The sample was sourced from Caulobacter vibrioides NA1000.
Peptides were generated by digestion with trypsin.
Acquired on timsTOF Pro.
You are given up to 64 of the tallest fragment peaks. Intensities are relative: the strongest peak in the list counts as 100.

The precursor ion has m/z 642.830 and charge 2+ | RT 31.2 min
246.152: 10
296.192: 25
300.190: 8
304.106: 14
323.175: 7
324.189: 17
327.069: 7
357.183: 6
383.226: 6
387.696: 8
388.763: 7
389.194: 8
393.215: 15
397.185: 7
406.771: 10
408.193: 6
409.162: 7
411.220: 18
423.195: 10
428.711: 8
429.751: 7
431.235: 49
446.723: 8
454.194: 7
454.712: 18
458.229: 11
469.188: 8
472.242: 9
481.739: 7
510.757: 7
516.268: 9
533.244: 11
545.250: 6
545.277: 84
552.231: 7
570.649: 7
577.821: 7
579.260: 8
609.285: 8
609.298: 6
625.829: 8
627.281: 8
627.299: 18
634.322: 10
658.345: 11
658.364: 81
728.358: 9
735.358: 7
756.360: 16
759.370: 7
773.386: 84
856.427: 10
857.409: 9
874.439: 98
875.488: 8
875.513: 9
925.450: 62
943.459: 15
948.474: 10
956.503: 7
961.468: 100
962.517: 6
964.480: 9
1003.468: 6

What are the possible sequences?
* [Gln->pyro-Glu]-QLVSTDLNGQAR [confident]

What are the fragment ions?
| m/z | ion |
|---|---|
| 246.152 | y(2) |
| 431.235 | y(4) |
| 545.277 | y(5) |
| 658.364 | y(6) |
| 773.386 | y(7) |
| 874.439 | y(8) |
| 961.468 | y(9) |
| 324.189 | b(3) |
| 411.220 | b(4) |
| 627.299 | b(6) |
| 357.183 | y(3)-NH3 |
| 756.360 | y(7)-NH3 |
| 856.427 | y(8)-H2O |
| 857.409 | y(8)-NH3 |
| 428.711 | y(8)-H2O(2+) |
| 943.459 | y(9)-H2O |
| 472.242 | y(9)-H2O(2+) |
| 393.215 | b(4)-H2O |
| 609.285 | b(6)-H2O |
| 296.192 | a(3) |
| 383.226 | a(4) |
| 634.322 | p-NH3(2+) |
| 300.190 | internal-LVS |

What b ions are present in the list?
b3, b4 and b6.